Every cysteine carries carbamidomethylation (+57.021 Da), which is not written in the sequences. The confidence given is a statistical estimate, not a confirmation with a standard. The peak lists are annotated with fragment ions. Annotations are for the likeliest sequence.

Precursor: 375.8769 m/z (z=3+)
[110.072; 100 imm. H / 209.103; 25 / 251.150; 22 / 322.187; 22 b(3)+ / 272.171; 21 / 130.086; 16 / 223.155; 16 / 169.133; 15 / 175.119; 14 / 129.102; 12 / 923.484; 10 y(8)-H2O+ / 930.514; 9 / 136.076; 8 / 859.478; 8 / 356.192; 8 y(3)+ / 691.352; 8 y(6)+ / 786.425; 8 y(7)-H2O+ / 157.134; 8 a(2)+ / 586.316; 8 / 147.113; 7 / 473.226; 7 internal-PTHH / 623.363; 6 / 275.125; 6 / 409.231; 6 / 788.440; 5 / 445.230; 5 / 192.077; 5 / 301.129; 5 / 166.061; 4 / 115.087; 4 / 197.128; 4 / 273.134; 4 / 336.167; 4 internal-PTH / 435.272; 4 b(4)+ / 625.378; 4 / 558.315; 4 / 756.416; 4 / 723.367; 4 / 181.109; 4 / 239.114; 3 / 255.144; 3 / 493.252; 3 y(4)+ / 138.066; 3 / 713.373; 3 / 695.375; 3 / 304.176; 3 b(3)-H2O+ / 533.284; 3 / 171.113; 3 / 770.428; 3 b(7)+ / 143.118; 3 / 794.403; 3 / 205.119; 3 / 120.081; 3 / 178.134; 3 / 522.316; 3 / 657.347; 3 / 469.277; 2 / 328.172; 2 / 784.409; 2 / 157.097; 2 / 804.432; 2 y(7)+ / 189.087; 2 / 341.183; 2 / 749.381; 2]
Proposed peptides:
1. LAHLPTHHLS | about even

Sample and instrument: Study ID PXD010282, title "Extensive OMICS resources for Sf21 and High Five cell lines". Organisms in this study: Spodoptera frugiperda and Trichoplusia ni. The sample: strain: Sf21; material: cells; extract: tryptic peptides, high pH reversed-phase prefractionated; method: MaxQuant Andromeda peak list, HCD FTMS. Proteolysis: trypsin. The software merged each recognised isotope cluster into one peak at charge 1.